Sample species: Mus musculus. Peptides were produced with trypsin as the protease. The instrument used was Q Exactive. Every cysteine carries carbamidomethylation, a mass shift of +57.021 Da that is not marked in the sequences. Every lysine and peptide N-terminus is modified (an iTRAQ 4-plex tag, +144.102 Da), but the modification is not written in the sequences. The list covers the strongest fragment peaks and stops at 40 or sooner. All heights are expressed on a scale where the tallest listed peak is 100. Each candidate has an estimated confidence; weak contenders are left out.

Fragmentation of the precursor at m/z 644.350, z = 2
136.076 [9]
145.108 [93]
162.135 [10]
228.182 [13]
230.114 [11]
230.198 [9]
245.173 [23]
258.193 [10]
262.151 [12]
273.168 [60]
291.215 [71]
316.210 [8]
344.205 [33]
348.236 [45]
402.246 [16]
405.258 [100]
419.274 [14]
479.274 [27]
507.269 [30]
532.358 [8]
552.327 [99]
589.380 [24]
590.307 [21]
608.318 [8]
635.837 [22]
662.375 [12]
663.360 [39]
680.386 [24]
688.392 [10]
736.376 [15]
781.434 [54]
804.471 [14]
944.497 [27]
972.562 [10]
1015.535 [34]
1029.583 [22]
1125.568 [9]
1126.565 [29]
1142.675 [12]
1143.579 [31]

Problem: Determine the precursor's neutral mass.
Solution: Neutral mass = 2 × (m/z − 1.00728) = 1286.685 Da.

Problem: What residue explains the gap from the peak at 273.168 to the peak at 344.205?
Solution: Gap of 71.037 observed, consistent with residue mass 71.037 for alanine (A).

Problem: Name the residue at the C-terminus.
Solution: Lysine (K)

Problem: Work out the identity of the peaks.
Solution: 291.215 y1 +K; 348.236 y2 +G; 405.258 y3 +G; 552.327 y4 +F; 680.386 y5 +Q; 781.434 y6 +T; 944.497 y7 +Y; 1015.535 y8 +A; 273.168 b1 +Q; 344.205 b2 +A; 507.269 b3 +Y; 608.318 b4 +T; 736.376 b5 +Q; 663.360 y5-NH3; 590.307 b4-H2O; 245.173 a1; 316.210 a2; 479.274 a3; 635.837 precursor-NH3^2; 230.114 int. TQ; 136.076 immonium Y; 145.108 whole tag

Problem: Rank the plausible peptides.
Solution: QAYTQFGGK, probability 0.99

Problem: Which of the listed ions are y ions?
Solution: y1, y2, y3, y4, y5, y6, y7 and y8.